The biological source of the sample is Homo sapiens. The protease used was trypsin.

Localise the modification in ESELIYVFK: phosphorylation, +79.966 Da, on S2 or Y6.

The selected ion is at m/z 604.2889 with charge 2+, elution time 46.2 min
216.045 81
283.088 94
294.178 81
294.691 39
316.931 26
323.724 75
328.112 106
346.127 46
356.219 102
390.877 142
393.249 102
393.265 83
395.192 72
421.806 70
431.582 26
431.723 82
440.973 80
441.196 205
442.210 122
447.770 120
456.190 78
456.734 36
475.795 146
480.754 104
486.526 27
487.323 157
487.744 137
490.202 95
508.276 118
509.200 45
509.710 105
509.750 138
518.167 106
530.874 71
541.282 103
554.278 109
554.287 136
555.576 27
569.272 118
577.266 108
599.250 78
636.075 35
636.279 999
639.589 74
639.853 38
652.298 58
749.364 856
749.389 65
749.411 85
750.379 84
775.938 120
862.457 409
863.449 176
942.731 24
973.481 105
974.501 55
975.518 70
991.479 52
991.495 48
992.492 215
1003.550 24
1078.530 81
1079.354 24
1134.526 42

Checked against y4 at 636.279, y5 at 749.364 and y6 at 862.457: Y6 fits, no fit for S2. The modification is on Y6: ESELIY(ph)VFK.

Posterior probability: 0.99
Interpreted peaks: 294.178 y2, 393.249 y3, 636.279 y4, 749.364 y5, 862.457 y6, 431.723 y6++, 991.495 y7, 1078.530 y8, 346.127 b3, 973.481 y7-H2O, 487.744 y7-NH3++, 328.112 b3-H2O, 441.196 b4-H2O, 554.278 b5-H2O, 356.219 int. ELI, 456.190 int. IY(ph)V, 569.272 int. LIY(ph)V, 599.250 int. ELIY(ph)